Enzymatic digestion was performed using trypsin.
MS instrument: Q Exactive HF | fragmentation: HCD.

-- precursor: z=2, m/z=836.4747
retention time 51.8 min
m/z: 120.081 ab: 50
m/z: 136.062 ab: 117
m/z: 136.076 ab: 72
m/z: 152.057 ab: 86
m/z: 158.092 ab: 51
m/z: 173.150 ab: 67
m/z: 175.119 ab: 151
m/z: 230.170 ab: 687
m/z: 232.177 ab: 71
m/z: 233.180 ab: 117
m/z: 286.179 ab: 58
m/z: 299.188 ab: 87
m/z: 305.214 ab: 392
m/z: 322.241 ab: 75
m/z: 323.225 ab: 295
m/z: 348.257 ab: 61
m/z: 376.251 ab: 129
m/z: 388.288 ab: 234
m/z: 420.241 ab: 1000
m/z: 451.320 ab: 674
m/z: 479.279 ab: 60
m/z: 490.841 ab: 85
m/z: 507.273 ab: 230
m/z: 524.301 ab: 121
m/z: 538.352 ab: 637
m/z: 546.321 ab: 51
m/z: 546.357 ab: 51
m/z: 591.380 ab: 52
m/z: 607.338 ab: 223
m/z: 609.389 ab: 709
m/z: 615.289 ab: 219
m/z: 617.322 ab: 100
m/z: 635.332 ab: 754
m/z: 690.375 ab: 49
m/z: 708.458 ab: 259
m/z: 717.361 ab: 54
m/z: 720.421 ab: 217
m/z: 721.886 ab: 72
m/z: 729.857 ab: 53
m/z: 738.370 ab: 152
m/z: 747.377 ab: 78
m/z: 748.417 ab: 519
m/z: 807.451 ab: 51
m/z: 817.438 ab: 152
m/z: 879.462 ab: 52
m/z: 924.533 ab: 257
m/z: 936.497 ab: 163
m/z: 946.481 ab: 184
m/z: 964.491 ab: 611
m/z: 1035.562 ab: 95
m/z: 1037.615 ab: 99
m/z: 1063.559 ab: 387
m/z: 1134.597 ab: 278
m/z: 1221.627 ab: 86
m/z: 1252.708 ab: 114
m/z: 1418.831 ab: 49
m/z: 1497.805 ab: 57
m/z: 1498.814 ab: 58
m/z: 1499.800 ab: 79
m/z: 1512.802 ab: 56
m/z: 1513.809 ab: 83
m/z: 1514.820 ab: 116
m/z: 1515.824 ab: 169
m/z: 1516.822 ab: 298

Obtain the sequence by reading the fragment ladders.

The precursor m/z of 836.4747 at charge 2+ translates to a neutral mass of 1670.935 Da.

y-ion ladder, read starting at the C-terminus, from H2O plus a proton (19.018):
y1 451.320: +432.302 = K(+304.21)
y2 538.352: +87.032 = S
y3 609.389: +71.037 = A
y4 708.458: +99.069 = V
y6 924.533: +216.075 = a gap (could be D + T, or E + S, in either order)
y7 1037.615: +113.082 = L/I
y9 1252.708: +215.093 = a gap (could be N + T, or Q + S, in either order)
Final y -> MH+: 419.23 = D with the terminal +304.21

The b series goes from the N-terminus, and its starting value is a proton (1.007):
b1 420.241: +419.234 = D with the terminal +304.21
b2 507.273: +87.032 = S
b3 635.332: +128.059 = Q
b4 748.417: +113.085 = L/I
b6 964.491: +216.074 = a gap (could be D + T, or E + S, in either order)
b7 1063.559: +99.068 = V
b8 1134.597: +71.038 = A
b9 1221.627: +87.030 = S
From the final b ion to the full peptide (MH+, water subtracted): 432.30 = K(+304.21)

The steps fix [+304.2071]-DSQL[216.074]VASK[+304.2071], where a mass stands for residues that they leave open. Mass does not tell L from I, so L stands for either.

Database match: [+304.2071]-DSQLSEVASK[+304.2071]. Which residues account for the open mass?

Gap 216.074 -> SE (216.075)
The whole peptide comes to 1670.934 Da, against 1670.935 measured.

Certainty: 0.99
Peak annotations:
cleaved tag 305.214
b1 420.241
y1 451.320
a2 479.279
b2 507.273
y2 538.352
y3-H2O 591.380
a3 607.338
y3 609.389
b3-H2O 617.322
b3 635.332
y4 708.458
a4 720.421
b4 748.417
b5-H2O 817.438
y6 924.533
a6 936.497
b6-H2O 946.481
b6 964.491
a7 1035.562
y7 1037.615
b7 1063.559
b8 1134.597
b9 1221.627
y9 1252.708